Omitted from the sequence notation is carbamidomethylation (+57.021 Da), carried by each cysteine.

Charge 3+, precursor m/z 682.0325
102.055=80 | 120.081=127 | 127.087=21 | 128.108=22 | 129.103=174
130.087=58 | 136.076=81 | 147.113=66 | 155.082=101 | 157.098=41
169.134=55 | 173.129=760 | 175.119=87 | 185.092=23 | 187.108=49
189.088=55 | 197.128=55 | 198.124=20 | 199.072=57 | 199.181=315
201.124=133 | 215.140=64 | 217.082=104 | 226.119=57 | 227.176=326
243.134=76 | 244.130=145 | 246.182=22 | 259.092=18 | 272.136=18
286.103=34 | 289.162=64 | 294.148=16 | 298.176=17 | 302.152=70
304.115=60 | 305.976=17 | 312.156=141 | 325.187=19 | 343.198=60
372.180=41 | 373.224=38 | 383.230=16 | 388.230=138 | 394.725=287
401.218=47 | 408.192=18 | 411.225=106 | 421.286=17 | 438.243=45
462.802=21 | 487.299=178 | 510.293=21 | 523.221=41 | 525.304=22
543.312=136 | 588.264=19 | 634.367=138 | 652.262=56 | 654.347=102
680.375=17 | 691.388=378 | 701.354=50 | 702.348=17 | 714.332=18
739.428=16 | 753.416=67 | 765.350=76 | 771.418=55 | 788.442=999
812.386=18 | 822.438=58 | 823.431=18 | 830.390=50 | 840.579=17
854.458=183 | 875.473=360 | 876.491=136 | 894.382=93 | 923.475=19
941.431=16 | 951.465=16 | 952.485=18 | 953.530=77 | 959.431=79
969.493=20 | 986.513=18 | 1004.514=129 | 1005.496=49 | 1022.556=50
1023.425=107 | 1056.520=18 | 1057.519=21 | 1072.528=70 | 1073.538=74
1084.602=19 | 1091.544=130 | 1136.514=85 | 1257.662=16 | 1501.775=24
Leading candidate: SIN[+0.9840]KVPVDVSESPGFVVNR (85%)
Modifications: deamidation on N3 | Calculated mass: 2043.0637 Da | Precursor error: +5.9 ppm | Matched intensity: 67% | Bonds covered: 14 of 18 | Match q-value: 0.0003 | Taxon: Clostridioides difficile | Order taken from the database: S1-I2, N3-V5, P6-V7
Peak annotations: 102.055 is imm(E); 120.081 is imm(F); 127.087 is internal PG-CO; 155.082 is internal PG; 157.098 is internal SP-CO; 169.134 is internal VP-CO; 173.129 is a2; 175.119 is y1; 185.092 is internal SP; 187.108 is internal VS; 189.088 is internal SE-CO; 197.128 is internal VP; 199.072 is internal SE-H2O; 201.124 is b2; 217.082 is internal SE; 244.130 is internal N[+0.9840]K; 272.136 is y2-NH3; 286.103 is internal SES-H2O; 289.162 is y2; 302.152 is internal PGF; 304.115 is internal SES; 312.156 is internal PVD; 343.198 is internal N[+0.9840]KV; 388.230 is y3; 394.725 is y7²⁺; 401.218 is internal PGFV; 411.225 is internal VPVD; 438.243 is y8²⁺; 487.299 is y4; 525.304 is b5-H2O; 543.312 is b5; 634.367 is y5; 691.388 is y6; 739.428 is b7; 771.418 is y7-NH3; 788.442 is y7; 854.458 is b8; 875.473 is y8; 953.530 is b9; 986.513 is y9-H2O; 1004.514 is y9; 1022.556 is b10-H2O; 1073.538 is y10-H2O; 1091.544 is y10; 1501.775 is y14

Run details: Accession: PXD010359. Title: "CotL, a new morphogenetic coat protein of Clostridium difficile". The material is from Clostridioides difficile 630. Enzyme: trypsin. Tandem mass spectra were obtained on Q Exactive HF by means of HCD fragmentation.